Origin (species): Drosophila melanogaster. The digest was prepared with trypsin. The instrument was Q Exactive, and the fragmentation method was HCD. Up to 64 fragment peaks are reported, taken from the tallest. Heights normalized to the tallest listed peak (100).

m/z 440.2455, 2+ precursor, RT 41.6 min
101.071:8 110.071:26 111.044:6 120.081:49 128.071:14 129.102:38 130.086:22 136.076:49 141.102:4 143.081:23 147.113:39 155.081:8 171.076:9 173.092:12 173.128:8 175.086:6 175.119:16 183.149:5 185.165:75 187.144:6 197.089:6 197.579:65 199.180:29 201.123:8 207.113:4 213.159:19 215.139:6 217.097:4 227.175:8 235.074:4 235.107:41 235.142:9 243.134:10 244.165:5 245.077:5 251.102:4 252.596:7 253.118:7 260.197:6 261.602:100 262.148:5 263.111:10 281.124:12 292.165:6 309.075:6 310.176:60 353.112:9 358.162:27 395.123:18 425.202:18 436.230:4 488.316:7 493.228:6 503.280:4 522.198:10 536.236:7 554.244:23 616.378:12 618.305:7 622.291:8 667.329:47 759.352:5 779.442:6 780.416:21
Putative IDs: {"VLIEDYK": "almost certain, 99%"}
Mods: none | Molecular formula: C41H66N8O13 | Mass error: +1.7 ppm | Explained intensity: 41% | Cleavages seen: 6 of 6 | Observed mass: 878.476 Da
Labelled peaks:
185.165 → a2
310.176 → y2
136.076 → imm(Y)
667.329 → y5
147.113 → y1
129.102 → y1-H2O
358.162 → internal IED
554.244 → y4
130.086 → y1-NH3
780.416 → y6
213.159 → b2
425.202 → y3
536.236 → y4-H2O
292.165 → y2-H2O